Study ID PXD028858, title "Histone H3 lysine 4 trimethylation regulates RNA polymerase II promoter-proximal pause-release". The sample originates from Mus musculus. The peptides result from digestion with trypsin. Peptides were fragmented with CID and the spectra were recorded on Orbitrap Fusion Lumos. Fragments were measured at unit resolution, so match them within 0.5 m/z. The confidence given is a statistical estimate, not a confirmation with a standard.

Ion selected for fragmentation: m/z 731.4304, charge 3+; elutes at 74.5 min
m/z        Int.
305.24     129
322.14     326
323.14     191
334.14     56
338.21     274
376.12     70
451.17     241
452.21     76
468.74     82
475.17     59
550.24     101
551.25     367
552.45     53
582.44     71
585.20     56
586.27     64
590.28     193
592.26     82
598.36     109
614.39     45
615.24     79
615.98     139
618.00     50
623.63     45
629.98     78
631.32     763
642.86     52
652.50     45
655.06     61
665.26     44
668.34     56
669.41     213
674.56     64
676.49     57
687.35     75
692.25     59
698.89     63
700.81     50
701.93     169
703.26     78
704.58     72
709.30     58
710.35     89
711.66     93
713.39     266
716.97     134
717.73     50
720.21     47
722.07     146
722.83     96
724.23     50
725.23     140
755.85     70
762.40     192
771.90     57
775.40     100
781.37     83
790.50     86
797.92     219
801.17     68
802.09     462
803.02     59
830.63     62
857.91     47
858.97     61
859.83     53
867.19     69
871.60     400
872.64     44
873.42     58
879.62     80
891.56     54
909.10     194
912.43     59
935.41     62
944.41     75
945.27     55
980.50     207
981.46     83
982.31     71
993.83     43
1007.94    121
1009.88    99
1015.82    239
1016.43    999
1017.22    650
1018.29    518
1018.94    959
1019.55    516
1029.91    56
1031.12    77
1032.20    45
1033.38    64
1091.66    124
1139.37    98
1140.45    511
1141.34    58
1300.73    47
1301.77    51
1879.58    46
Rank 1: [TMTpro]-AVDAETAEK[TMTpro]AFK[TMTpro]
Est. probability: 99%
Elemental formula: C80[13C]21H165N17[15N]6O29
Protein match: Immunoglobulin G-binding protein G (spg, P06654)
Organism: Streptococcus sp.
Interpreted peaks: 802.09 y9++; 871.60 b11++; 551.25 y4++; 451.17 y1; 797.92 b10++; 669.41 y3; 909.10 y11++; 590.28 b3; 762.40 b9++ or a5; 701.93 y7++; 615.98 y5++; 1091.66 b8; 598.36 y2; 790.50 b5; 452.21 y1 isotope; 944.41 b7-H2O; 376.12 b1; 475.17 b2; 873.42 b6-H2O; 945.27 b7-H2O isotope; 891.56 b6; 1301.77 y6